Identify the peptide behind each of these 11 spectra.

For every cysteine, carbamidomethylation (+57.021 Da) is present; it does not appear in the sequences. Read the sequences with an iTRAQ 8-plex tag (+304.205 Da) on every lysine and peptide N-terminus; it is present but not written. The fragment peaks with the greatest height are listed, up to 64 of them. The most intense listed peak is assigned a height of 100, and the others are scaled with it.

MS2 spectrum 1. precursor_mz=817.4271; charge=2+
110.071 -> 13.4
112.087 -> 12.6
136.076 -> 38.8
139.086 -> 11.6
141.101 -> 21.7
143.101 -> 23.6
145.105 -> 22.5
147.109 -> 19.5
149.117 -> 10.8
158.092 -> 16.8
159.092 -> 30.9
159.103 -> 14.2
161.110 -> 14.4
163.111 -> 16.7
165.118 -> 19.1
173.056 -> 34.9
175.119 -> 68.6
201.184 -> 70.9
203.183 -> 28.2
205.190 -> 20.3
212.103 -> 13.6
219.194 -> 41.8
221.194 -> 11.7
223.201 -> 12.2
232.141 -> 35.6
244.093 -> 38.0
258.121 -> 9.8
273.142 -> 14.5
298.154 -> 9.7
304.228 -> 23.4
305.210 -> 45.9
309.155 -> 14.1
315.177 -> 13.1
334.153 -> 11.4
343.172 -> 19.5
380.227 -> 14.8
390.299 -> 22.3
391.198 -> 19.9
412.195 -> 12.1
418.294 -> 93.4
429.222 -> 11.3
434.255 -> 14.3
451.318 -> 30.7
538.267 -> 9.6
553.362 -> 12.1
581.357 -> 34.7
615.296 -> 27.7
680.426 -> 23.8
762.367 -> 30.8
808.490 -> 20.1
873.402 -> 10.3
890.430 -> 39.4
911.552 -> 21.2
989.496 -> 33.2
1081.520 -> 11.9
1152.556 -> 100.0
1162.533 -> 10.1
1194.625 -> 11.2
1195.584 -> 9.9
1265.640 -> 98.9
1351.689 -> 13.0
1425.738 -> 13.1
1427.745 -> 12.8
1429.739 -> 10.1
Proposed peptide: IYVQFWNM(+15.99)GR
Match probability: 99%
Residues the ladder does not order: F5-M8
Annotation: {"immonium R-NH3": 112.087, "immonium Y": 136.076, "y1-NH3": 158.092, "immonium W": 159.092, "y1": 175.119, "y2": 232.141, "whole tag": 305.210, "y3-CH4SO": 315.177, "a1": 390.299, "internal YVQ": 391.198, "b1": 418.294, "y4-CH4SO": 429.222, "internal YVQF": 538.267, "a2": 553.362, "b2": 581.357, "y5-CH4SO": 615.296, "b3": 680.426, "y6-CH4SO": 762.367, "b4": 808.490, "y7-CH4SO": 890.430, "y8-CH4SO": 989.496, "y9-CH4SO": 1152.556}

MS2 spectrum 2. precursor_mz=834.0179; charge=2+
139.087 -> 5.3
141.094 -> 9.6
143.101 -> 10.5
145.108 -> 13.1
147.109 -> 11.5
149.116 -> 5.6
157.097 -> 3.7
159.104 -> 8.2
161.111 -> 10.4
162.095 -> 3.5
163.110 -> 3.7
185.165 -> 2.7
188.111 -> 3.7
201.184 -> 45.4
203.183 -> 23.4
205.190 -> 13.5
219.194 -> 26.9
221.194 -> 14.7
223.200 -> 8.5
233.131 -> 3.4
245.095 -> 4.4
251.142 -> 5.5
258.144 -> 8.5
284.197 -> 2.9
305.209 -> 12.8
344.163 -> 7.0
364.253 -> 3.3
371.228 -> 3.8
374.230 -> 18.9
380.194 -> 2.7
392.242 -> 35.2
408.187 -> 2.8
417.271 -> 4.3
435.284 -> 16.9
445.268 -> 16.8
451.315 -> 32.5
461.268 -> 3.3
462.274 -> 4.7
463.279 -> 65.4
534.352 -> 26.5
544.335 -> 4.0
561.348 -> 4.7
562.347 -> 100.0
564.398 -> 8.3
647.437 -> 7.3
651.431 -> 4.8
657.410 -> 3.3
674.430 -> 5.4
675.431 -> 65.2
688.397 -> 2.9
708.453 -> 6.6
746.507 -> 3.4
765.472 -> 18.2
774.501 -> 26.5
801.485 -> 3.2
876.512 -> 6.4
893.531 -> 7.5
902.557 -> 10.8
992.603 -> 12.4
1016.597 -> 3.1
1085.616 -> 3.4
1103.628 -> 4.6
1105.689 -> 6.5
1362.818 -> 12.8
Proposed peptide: SAVIVQGGSLK
Match probability: 99%
Residues the ladder does not order: none
Annotation: {"internal GSL": 258.144, "internal AVI": 284.197, "whole tag": 305.209, "b1": 392.242, "a2": 435.284, "b2-H2O": 445.268, "y1": 451.315, "b2": 463.279, "a3": 534.352, "b3-H2O": 544.335, "b3": 562.347, "y2": 564.398, "a4": 647.437, "y3": 651.431, "b4": 675.431, "y4": 708.453, "a5": 746.507, "y5": 765.472, "b5": 774.501, "y6-NH3": 876.512, "y6": 893.531, "b6": 902.557, "y7": 992.603, "b8": 1016.597, "b9-H2O": 1085.616, "b9": 1103.628, "y8": 1105.689}

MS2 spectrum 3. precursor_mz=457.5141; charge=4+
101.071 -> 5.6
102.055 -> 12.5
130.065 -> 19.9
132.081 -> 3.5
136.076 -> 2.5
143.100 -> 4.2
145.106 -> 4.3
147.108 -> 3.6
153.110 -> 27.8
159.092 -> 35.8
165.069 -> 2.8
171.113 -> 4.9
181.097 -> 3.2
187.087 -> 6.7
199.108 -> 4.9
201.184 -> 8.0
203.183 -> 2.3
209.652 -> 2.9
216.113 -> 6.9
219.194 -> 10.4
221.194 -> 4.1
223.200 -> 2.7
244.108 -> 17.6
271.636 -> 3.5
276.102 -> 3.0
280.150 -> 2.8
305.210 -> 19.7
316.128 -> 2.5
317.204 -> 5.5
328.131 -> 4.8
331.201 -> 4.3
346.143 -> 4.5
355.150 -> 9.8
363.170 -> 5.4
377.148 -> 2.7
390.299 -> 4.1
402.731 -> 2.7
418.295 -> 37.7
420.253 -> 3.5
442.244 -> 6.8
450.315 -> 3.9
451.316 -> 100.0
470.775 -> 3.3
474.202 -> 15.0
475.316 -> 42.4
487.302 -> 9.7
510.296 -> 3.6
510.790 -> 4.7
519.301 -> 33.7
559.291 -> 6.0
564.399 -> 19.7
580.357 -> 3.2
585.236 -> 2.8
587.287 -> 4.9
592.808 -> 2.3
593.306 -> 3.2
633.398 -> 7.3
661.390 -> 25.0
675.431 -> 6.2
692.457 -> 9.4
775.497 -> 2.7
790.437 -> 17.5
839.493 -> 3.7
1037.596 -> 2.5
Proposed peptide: LGWEPTM(+15.99)QIK
Match probability: 99%
Residues the ladder does not order: none
Annotation: {"immonium Q": 101.071, "immonium E": 102.055, "immonium W": 159.092, "internal PT-CO": 171.113, "internal PT-H2O": 181.097, "internal PT": 199.108, "internal GW-CO": 216.113, "internal GW": 244.108, "internal M(+15.99)Q": 276.102, "whole tag": 305.210, "internal WE": 316.128, "internal PTM(+15.99)-H2O": 328.131, "internal PTM(+15.99)": 346.143, "internal TM(+15.99)Q": 377.148, "a1": 390.299, "b1": 418.295, "y4^2+": 420.253, "y1": 451.316, "y5^2+": 470.775, "internal PTM(+15.99)Q": 474.202, "b2": 475.316, "y6-CH4SO^2+": 487.302, "y6-H2O^2+": 510.296, "y6-NH3^2+": 510.790, "y6^2+": 519.301, "y2": 564.399, "internal PTM(+15.99)QI": 587.287, "a3": 633.398, "b3": 661.390, "y3-NH3": 675.431, "y3": 692.457, "y4-CH4SO": 775.497, "b4": 790.437, "y4": 839.493, "y6": 1037.596}

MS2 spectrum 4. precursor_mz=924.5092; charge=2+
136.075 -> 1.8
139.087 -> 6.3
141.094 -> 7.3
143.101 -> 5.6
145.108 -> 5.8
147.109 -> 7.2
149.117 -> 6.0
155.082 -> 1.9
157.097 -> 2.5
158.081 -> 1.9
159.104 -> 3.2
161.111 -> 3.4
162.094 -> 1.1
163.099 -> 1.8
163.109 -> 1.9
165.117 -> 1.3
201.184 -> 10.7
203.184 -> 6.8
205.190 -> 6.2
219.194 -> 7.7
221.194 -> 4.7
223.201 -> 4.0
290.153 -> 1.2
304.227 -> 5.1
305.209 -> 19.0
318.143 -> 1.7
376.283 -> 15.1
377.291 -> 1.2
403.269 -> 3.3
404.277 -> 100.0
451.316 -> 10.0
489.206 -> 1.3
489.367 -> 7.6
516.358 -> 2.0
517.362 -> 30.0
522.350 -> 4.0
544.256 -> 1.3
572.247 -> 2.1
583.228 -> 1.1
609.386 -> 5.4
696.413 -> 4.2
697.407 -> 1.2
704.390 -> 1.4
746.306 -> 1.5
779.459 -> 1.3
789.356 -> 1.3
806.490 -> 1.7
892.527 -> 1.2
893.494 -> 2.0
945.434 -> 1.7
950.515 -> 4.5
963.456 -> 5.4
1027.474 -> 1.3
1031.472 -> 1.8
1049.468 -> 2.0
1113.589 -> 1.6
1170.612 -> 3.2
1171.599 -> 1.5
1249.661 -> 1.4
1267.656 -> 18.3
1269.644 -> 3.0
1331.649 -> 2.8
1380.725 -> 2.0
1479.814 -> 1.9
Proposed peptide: VIPGYGGGM(+15.99)SSAK
Match probability: 99%
Residues the ladder does not order: P3-M9
Annotation: {"immonium Y": 136.075, "internal PG": 155.082, "whole tag": 305.209, "internal PGY": 318.143, "a1": 376.283, "b1": 404.277, "y1": 451.316, "internal PGYGGG": 489.206, "a2": 489.367, "b2": 517.362, "y2": 522.350, "y3": 609.386, "y4": 696.413, "y7-CH4SO": 893.494, "y8-CH4SO": 950.515, "y11-CH4SO": 1267.656, "y11": 1331.649, "y12-CH4SO": 1380.725}

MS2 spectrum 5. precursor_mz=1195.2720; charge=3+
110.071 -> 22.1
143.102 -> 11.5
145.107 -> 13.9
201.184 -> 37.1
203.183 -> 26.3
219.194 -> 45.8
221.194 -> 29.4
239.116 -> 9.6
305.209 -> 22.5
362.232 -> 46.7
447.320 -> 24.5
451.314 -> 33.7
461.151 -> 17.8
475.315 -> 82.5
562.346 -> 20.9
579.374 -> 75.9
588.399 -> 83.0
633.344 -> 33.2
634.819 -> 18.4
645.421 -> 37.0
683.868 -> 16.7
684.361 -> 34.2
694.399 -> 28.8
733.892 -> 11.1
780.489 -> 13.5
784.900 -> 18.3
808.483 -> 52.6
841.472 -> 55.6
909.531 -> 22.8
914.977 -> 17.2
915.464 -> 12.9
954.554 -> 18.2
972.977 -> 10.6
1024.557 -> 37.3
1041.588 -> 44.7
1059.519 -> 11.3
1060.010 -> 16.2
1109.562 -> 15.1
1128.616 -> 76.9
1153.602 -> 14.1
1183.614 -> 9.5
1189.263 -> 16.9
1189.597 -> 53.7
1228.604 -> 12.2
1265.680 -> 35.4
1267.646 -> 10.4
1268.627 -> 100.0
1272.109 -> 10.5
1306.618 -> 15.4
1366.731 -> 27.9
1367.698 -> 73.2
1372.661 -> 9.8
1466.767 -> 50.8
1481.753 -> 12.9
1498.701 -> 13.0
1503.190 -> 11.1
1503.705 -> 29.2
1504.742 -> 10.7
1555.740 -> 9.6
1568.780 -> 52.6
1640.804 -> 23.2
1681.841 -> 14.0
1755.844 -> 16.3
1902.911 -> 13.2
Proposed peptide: GILGYTDEDVVSSDFISDTHSSIFDQK
Match probability: 99%
Residues the ladder does not order: none
Annotation: {"immonium H": 110.071, "whole tag": 305.209, "b1": 362.232, "a2": 447.320, "y1": 451.314, "internal TDED": 461.151, "b2": 475.315, "y2-NH3": 562.346, "y2": 579.374, "b3": 588.399, "y8^2+": 633.344, "b4": 645.421, "y9^2+": 683.868, "y3": 694.399, "a5": 780.489, "y11^2+": 784.900, "b5": 808.483, "y4": 841.472, "b6": 909.531, "y13^2+": 914.977, "y5": 954.554, "b7": 1024.557, "y6": 1041.588, "y16^2+": 1059.519, "y7": 1128.616, "b8": 1153.602, "prec-H2O^3+": 1189.263, "prec-NH3^3+": 1189.597, "b20^2+": 1228.604, "y8": 1265.680, "b9": 1268.627, "b21^2+": 1272.109, "b22-H2O^2+": 1306.618, "y9": 1366.731, "b10": 1367.698, "b11": 1466.767, "y10": 1481.753, "y24^2+": 1498.701, "b25^2+": 1503.190, "y11": 1568.780, "b13": 1640.804, "y12": 1681.841, "b14": 1755.844, "b15": 1902.911}

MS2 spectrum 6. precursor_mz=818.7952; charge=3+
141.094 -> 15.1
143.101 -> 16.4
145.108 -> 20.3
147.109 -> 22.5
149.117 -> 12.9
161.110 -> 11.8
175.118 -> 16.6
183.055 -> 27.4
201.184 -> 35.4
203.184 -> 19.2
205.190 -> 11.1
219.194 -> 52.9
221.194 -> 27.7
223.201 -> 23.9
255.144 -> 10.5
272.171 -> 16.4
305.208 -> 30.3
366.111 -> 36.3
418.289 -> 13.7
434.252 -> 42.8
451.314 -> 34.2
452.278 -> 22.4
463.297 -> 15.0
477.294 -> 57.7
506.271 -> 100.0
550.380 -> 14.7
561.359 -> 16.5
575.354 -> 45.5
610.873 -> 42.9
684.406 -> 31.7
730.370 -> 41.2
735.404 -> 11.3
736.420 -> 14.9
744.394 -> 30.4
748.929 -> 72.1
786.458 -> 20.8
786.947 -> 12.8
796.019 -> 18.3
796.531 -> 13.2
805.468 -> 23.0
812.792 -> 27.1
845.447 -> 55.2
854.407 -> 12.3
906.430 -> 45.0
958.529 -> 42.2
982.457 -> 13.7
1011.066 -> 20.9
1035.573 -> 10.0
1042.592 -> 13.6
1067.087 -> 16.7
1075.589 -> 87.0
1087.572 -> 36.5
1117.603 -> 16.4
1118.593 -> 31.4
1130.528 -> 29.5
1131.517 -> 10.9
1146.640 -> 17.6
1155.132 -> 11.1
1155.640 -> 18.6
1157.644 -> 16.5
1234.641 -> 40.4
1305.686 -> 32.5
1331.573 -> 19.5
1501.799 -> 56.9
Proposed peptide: ESKPVAFEITSGQSIPR
Match probability: 99%
Residues the ladder does not order: S2-K3, P4-V5, S11-S14
Annotation: {"y1": 175.118, "y2-NH3": 255.144, "y2": 272.171, "b1": 434.252, "b3^2+": 477.294, "b5^2+": 575.354, "b6^2+": 610.873, "b7^2+": 684.406, "y7": 744.394, "b8^2+": 748.929, "b9^2+": 805.468, "prec-H2O^3+": 812.792, "y8": 845.447, "y9": 958.529, "y16^2+": 1011.066, "b14^2+": 1035.573, "y10": 1087.572, "y11": 1234.641, "y12": 1305.686, "y14": 1501.799}

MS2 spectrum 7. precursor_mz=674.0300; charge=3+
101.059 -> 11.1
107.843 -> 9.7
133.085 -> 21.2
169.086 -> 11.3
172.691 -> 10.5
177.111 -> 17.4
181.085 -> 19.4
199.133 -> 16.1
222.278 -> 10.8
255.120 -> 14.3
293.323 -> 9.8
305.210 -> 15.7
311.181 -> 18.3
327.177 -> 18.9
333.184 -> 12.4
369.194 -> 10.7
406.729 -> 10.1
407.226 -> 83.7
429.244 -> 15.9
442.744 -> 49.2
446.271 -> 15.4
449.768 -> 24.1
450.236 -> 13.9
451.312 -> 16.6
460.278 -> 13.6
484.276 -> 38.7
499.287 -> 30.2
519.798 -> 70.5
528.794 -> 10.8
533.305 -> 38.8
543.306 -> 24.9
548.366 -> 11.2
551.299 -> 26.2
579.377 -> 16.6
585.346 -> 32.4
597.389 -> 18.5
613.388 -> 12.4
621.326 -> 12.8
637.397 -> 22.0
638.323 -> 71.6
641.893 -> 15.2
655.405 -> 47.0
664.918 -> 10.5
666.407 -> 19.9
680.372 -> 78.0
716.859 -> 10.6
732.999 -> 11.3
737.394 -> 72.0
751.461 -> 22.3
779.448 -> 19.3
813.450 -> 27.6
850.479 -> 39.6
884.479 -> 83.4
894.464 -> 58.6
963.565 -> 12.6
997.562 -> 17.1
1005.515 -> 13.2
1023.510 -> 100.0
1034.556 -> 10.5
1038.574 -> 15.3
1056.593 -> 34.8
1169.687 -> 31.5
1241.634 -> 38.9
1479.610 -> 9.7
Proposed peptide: TFLM(+15.99)AIEDVFSITGR
Match probability: 99%
Residues the ladder does not order: T1-L3, T13-R15
Annotation: {"whole tag": 305.210, "y3": 333.184, "y4-NH3": 429.244, "y4": 446.271, "y5": 533.305, "b3": 666.407, "y6": 680.372, "y7": 779.448, "b4": 813.450, "b5": 884.479, "y8": 894.464, "b6": 997.562, "y9-H2O": 1005.515, "y9": 1023.510, "b8": 1241.634}

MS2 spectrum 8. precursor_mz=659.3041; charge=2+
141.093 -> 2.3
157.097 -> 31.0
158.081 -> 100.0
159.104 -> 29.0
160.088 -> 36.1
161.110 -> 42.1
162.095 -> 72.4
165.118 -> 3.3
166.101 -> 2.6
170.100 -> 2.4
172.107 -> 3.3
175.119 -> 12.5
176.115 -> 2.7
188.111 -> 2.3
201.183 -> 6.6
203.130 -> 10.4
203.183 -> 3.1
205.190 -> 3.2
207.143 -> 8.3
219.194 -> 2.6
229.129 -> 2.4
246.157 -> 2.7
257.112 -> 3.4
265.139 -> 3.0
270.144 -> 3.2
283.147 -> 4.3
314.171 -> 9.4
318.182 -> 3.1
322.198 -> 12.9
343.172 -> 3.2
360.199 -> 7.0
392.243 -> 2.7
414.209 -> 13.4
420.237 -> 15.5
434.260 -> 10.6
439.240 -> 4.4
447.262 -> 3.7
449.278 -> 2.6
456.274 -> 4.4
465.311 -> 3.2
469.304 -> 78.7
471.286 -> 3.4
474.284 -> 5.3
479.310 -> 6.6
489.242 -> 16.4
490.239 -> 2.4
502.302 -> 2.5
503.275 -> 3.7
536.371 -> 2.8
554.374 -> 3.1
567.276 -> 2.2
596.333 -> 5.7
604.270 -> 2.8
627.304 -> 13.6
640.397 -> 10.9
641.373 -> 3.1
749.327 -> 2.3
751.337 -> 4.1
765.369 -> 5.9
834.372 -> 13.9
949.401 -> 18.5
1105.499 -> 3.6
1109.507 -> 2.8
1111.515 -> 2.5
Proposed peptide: DM(+15.99)FDENAR
Match probability: 90%
Residues the ladder does not order: none
Annotation: {"y1": 175.119, "y2-NH3": 229.129, "y2": 246.157, "y3-NH3": 343.172, "y3": 360.199, "a1": 392.243, "b1": 420.237, "y4": 489.242, "b2-CH4SO": 503.275, "b2": 567.276, "y5": 604.270, "prec-CH4SO^2+": 627.304, "y6": 751.337, "b4-CH4SO": 765.369, "y7-CH4SO": 834.372}

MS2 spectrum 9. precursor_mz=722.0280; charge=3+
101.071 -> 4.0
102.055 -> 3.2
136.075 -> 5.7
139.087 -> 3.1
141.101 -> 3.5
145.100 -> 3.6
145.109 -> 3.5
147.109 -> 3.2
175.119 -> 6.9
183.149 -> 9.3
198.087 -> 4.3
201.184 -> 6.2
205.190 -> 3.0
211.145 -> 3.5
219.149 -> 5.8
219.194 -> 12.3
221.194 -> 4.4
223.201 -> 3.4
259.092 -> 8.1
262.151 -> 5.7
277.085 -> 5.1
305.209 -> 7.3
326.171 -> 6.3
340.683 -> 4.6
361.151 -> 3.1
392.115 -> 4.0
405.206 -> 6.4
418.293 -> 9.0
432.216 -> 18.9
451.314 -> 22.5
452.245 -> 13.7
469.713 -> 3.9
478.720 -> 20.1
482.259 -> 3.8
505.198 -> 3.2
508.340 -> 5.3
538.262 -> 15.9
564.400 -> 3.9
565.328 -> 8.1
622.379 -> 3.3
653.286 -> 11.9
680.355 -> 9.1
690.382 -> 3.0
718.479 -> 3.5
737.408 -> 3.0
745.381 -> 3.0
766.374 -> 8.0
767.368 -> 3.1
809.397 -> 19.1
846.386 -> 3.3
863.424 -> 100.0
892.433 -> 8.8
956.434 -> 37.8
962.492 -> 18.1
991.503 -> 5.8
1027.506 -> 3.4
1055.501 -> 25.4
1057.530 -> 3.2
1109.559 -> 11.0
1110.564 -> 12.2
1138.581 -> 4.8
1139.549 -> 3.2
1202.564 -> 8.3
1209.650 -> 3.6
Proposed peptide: M(+15.99)LDEM(+15.99)VFVPLDFESR
Match probability: 99%
Residues the ladder does not order: F12-E13
Annotation: {"immonium E": 102.055, "y1": 175.119, "internal PL-CO": 183.149, "internal PL": 211.145, "y2": 262.151, "internal EM(+15.99)": 277.085, "whole tag": 305.209, "internal PLD": 326.171, "y7^2+": 432.216, "b1": 452.245, "internal LDEM(+15.99)": 505.198, "y4": 538.262, "b2": 565.328, "y5": 653.286, "b3": 680.355, "y6": 766.374, "b4": 809.397, "y7-NH3": 846.386, "y7": 863.424, "b5-CH4SO": 892.433, "b5": 956.434, "y8": 962.492, "b6-CH4SO": 991.503, "a6": 1027.506, "b6": 1055.501, "y9": 1109.559, "y9 13C": 1110.564, "b7": 1202.564}

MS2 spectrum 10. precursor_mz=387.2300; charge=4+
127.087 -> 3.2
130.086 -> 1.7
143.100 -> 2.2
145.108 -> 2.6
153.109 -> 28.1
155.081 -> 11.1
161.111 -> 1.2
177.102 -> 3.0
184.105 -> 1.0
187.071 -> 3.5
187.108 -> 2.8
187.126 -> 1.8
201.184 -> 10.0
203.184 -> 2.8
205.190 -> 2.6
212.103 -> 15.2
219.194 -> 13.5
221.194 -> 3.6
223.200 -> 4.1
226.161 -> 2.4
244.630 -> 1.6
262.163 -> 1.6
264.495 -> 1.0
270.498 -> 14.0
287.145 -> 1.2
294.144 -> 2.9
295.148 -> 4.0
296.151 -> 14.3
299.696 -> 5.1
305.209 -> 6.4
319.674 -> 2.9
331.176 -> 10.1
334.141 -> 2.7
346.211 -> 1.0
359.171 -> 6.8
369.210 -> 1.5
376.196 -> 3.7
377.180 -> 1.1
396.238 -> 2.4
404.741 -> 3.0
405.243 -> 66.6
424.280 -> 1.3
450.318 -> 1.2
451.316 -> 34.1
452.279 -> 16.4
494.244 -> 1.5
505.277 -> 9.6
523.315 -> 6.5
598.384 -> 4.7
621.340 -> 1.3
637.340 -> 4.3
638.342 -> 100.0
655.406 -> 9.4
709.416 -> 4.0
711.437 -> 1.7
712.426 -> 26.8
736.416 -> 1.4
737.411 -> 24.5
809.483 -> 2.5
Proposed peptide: FADVPGGFK
Match probability: 99%
Residues the ladder does not order: none
Annotation: {"internal PG-CO": 127.087, "internal PG": 155.081, "internal AD": 187.071, "internal PGG": 212.103, "y1^2+": 226.161, "y2^2+": 299.696, "whole tag": 305.209, "internal PGGF": 359.171, "y5^2+": 405.243, "a1": 424.280, "y1": 451.316, "b1": 452.279, "b2": 523.315, "y2": 598.384, "b3": 638.342, "y3": 655.406, "a4": 709.416, "y4": 712.426, "b4": 737.411, "y5": 809.483}

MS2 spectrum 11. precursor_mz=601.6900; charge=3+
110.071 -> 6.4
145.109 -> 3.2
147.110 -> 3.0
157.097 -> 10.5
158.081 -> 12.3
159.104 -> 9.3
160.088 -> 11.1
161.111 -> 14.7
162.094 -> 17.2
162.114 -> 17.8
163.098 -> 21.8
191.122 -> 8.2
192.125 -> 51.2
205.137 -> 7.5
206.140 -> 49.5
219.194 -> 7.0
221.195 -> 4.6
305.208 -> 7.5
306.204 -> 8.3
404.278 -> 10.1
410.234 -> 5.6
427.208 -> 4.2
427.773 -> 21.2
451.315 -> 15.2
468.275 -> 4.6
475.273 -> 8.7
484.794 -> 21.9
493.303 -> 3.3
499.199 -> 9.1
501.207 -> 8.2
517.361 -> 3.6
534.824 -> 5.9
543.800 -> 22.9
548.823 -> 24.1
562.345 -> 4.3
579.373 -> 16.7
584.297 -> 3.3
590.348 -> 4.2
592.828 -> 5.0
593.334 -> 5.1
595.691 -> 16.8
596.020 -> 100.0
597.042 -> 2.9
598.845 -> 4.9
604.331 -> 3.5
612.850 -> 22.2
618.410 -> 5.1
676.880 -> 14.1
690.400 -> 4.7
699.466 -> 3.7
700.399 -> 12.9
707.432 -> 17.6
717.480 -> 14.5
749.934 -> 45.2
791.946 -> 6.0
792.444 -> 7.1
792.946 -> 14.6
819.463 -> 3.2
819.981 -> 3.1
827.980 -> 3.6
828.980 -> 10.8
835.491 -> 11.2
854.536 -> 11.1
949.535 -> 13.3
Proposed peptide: VLTVHNQQQK
Match probability: 99%
Residues the ladder does not order: none
Annotation: {"immonium H": 110.071, "b1": 404.278, "b5^2+": 427.773, "y1": 451.315, "y5^2+": 475.273, "b6^2+": 484.794, "b2": 517.361, "y6^2+": 543.800, "b7^2+": 548.823, "y2-NH3": 562.345, "y2": 579.373, "y7^2+": 593.334, "prec-H2O^3+": 595.691, "prec-NH3^3+": 596.020, "b8^2+": 612.850, "b3": 618.410, "b9^2+": 676.880, "y3-NH3": 690.400, "b4-H2O": 699.466, "y9^2+": 700.399, "y3": 707.432, "b4": 717.480, "y4": 835.491, "b5": 854.536, "y5": 949.535}

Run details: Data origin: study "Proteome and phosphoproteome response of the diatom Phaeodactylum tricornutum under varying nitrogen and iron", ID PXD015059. The sample material stems from Phaeodactylum tricornutum. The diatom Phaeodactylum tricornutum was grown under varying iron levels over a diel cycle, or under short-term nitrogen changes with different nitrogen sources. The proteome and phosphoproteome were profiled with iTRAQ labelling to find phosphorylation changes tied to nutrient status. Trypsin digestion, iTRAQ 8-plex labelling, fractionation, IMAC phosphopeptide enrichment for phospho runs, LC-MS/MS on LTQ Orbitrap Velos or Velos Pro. The enzyme used for digestion was trypsin. Measured on LTQ Orbitrap Velos.